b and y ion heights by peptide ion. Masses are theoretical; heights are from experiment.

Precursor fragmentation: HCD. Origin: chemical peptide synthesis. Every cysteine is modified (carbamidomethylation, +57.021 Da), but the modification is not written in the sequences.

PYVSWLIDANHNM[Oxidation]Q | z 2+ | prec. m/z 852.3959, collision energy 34
147.076 300 y1
261.123 999 b2
360.192 280 b3
447.224 140 b4
545.214 120 y4
633.303 60 b5
659.257 70 y5
730.294 60 y6
845.321 120 y7
958.405 110 y8
1071.489 90 y9
1257.568 70 y10

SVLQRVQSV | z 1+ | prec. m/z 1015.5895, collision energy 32
187.108 220 b2
300.192 260 b3
333.177 70 y3
428.250 220 b4
432.245 60 y4
584.352 999 b5
588.346 200 y5
683.420 280 b6
716.405 120 y6
811.478 290 b7
829.489 160 y7
898.510 360 b8

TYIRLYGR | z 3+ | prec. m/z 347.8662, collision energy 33
175.119 460 y1
232.140 70 y2
265.118 20 b2
332.698 130 y5(2+)
389.240 999 y6(2+)
395.204 150 y3
470.772 769 y7(2+)
508.288 340 y4

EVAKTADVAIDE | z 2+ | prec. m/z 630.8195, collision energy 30
148.060 206 y1
229.118 264 b2
263.087 999 y2
300.155 118 b3
376.171 118 y3
407.719 59 b8(2+)
428.250 691 b4
443.237 103 b9(2+)
600.335 29 b6
715.362 88 b7
814.430 206 b8
885.468 617 b9
998.552 147 b10
1032.521 44 y10
1113.579 44 b11

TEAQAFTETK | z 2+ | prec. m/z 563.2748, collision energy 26
147.113 30 y1
231.098 819 b2
248.160 90 y2
302.135 180 b3
377.203 40 y3
412.711 20 y7(2+)
430.193 70 b4
448.230 80 y8(2+)
478.251 120 y4
501.230 50 b5
625.319 230 y5
648.299 20 b6
696.356 440 y6
824.415 260 y7
895.452 999 y8
1024.495 40 y9

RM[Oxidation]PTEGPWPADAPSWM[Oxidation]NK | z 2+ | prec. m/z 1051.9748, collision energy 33
147.113 156 y1
261.156 843 y2
304.144 281 b2
408.191 718 y3
502.244 94 b4
594.270 250 y4
631.287 343 b5
681.302 187 y5
688.308 125 b6
778.355 937 y6
849.392 687 y7
900.406 156 y16(2+)
964.419 94 y8
971.440 780 b8
1068.493 531 b9
1132.509 281 y10
1254.557 999 b11
1325.594 375 b12
1472.663 156 y13
1509.679 94 b14

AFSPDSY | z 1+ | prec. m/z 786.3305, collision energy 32
182.081 80 y1
219.113 200 b2
269.113 240 y2
306.145 90 b3
384.140 90 y3
481.193 999 y4
568.225 300 y5